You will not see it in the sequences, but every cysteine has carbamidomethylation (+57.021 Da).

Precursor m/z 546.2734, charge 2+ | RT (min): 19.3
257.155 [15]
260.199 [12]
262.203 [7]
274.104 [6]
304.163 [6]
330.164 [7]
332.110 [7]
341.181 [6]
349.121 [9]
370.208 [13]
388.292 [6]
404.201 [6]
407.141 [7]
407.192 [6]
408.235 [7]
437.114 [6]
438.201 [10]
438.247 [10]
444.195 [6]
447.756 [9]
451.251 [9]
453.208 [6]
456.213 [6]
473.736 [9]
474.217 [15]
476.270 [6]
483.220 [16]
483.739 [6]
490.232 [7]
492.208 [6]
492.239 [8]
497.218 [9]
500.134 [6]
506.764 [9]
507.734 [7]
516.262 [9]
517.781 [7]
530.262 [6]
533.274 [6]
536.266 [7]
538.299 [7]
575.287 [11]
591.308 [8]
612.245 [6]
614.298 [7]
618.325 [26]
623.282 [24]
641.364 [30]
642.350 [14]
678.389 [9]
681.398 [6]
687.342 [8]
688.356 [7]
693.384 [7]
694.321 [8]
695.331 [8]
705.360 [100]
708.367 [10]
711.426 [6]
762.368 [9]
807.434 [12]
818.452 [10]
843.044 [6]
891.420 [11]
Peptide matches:
- DGTISGGM(ox)IPK (0.90)
Elemental formula: C45H78N12O17S; Mass error: -0.6 ppm
Peak labels:
274.104  b3
451.251  y9-H2O 2+
456.213  b5-H2O
474.217  b5
618.325  y6
641.364  y7-CH4SO
687.342  y7-H2O
705.360  y7
818.452  y8

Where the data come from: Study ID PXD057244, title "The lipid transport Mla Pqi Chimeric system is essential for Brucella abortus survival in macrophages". Sampled organism(s): Brucella abortus. Recorded for this sample: material: cell lysate; extract: Strep-tag affinity pull-down of MpcA (MagStrep XT beads). The protease used was trypsin. Mass spectrometer: timsTOF Pro.